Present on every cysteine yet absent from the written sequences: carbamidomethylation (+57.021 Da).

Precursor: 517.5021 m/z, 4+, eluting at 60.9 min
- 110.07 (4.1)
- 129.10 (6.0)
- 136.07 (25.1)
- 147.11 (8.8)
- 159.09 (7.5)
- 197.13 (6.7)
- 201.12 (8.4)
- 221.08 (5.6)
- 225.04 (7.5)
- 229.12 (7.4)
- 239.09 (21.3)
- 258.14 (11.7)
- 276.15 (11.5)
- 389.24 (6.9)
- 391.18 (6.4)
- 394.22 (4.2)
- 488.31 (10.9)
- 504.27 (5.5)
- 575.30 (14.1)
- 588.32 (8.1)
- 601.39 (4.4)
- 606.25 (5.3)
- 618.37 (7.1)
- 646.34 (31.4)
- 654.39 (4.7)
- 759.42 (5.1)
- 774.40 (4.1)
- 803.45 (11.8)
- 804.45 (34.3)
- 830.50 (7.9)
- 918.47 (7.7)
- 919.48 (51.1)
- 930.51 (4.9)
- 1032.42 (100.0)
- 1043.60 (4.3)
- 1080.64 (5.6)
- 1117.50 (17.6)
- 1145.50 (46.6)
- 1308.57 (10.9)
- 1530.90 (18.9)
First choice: MHEAHPDVDIYIAALDEK - 99%
PTMs: none | Molecular formula: C91H139N23O30S | Calculated mass: 2065.9779 Da | Precursor error: +0.7 ppm | From protein: Uracil phosphoribosyltransferase (upp, P67395) | Measured neutral mass: 2065.979 Da | Order taken from the database: M1-H5, P6-D9
Labelled peaks:
m/z 147.11: y1+
m/z 276.15: y2+
m/z 391.18: y3+
m/z 504.27: y4+
m/z 575.30: y5+
m/z 646.34: y6+
m/z 759.42: y7+
m/z 606.25: b5+
m/z 1032.42: b9+
m/z 1145.50: b10+
m/z 1308.57: b11+
m/z 129.10: y1-H2O+
m/z 258.14: y2-H2O+
m/z 1117.50: a10+
m/z 201.12: internal DI-CO
m/z 229.12: internal DI
m/z 110.07: H immonium
m/z 136.07: Y immonium

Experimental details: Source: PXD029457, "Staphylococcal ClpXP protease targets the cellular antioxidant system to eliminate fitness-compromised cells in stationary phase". The sample originates from Staphylococcus aureus. Cleaved with trypsin. Acquired on Orbitrap Fusion Lumos.